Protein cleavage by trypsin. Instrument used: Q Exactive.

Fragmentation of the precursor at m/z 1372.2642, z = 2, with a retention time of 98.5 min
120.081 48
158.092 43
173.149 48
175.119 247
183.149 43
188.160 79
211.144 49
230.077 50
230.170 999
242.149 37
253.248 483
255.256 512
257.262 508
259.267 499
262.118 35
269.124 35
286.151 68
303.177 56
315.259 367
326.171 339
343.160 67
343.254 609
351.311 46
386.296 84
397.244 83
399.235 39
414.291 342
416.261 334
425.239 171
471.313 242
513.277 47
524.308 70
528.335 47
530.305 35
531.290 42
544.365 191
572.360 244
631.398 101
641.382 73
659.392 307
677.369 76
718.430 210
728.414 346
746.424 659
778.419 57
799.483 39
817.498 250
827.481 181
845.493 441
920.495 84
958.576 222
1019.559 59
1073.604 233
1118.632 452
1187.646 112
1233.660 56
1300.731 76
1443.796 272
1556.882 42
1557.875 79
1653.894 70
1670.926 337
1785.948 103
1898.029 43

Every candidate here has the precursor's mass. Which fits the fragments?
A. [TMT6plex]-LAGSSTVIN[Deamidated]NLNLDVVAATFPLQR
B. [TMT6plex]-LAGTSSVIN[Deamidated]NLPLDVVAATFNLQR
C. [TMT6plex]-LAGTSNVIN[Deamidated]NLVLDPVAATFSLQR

Answer: B
Matching b and y ions: 16 for A, 25 for B and 8 for C.

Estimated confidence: near certain, 99%
Annotated peaks: 120.081 (imm(F)) | 158.092 (y1-NH3+) | 175.119 (y1+) | 183.149 (int LP-CO) | 211.144 (int LP) | 230.077 (int N[Deamidated]N) | 230.170 (whole tag) | 242.149 (int LQ) | 262.118 (int FN) | 286.151 (y2-NH3+) | 303.177 (y2+) | 315.259 (a1+) | 326.171 (int PLD) | 343.160 (int IN[Deamidated]N) | 343.254 (b1+) | 386.296 (a2+) | 399.235 (y3-NH3+) | 414.291 (b2+) | 416.261 (y3+) | 425.239 (int PLDV) | 471.313 (b3+) | 513.277 (y4-NH3+) | 524.308 (int PLDVV) | 530.305 (y4+) | 544.365 (a4+) | 572.360 (b4+) | 631.398 (a5+) | 641.382 (b5-H2O+) | 659.392 (b5+) | 677.369 (y5+) | 718.430 (a6+) | 728.414 (b6-H2O+) | 746.424 (b6+) | 778.419 (y6+) | 817.498 (a7+) | 827.481 (b7-H2O+) | 845.493 (b7+) | 920.495 (y8+) | 958.576 (b8+) | 1019.559 (y9+) | 1073.604 (b9+) | 1118.632 (y10+) | 1187.646 (b10+) | 1233.660 (y11+) | 1300.731 (b11+) | 1443.796 (y13+) | 1556.882 (y14+) | 1557.875 (y14+ iso1) | 1653.894 (y15-NH3+) | 1670.926 (y15+) | 1785.948 (y16+)